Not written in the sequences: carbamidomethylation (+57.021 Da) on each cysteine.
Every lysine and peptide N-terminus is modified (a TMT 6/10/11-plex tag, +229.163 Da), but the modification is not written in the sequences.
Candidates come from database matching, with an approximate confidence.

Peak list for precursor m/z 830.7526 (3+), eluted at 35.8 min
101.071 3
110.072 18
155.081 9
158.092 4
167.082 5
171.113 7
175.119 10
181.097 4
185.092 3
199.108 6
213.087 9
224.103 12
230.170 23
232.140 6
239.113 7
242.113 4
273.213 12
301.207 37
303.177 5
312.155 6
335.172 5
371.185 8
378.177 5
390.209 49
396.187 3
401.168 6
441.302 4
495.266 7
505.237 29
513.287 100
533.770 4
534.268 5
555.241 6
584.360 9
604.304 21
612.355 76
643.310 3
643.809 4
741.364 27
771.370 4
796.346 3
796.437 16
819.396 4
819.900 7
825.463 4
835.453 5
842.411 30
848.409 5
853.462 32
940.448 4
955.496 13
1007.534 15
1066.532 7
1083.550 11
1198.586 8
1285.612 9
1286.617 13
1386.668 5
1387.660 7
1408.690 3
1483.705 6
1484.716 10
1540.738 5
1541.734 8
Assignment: APDVPSGPGPTSDQLTHVDSAGR, 0.99
Modifications: only the fixed ones
Chemical formula: C102[13C]4H169N30[15N]O38
Monoisotopic mass: 2489.2349 Da
Precursor error: +0.4 ppm
Share of listed intensity explained: 95%
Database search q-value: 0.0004
Precursor neutral mass: 2489.236 Da
Annotation:
101.071	imm(Q)
110.072	imm(H)
155.081	int GP
158.092	y1-NH3
167.082	int PS-H2O
171.113	int PT-CO
175.119	y1
181.097	int PT-H2O
185.092	int PS
199.108	int PT
213.087	int PD
224.103	int PSG-H2O
230.170	intact tag
232.140	y2
239.113	int TH
242.113	int PSG
273.213	a1
301.207	b1
303.177	y3
312.155	int PDV
371.185	y7++
390.209	y4
396.187	int PSGPG
401.168	int PTSD
505.237	y5
513.287	b3
533.770	y10-NH3++
534.268	y10-NH3++ M+1
555.241	int PGPTSD
584.360	a4
604.304	y6
612.355	b4
643.310	y12++
643.809	y12++ M+1
741.364	y7
796.437	b6
819.396	y16++
819.900	y16++ M+1
825.463	a7
835.453	b7-H2O
842.411	y8
853.462	b7
955.496	y9
1007.534	b9
1066.532	y10-NH3
1083.550	y10
1198.586	y11
1285.612	y12
1286.617	y12 M+1
1386.668	y13
1387.660	y13 M+1
1483.705	y14
1484.716	y14 M+1
1540.738	y15
1541.734	y15 M+1

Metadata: The origin of the sample is Rattus norvegicus. Enzyme used for proteolysis: trypsin. The fragmentation method was HCD, and the measurements were made on Q Exactive.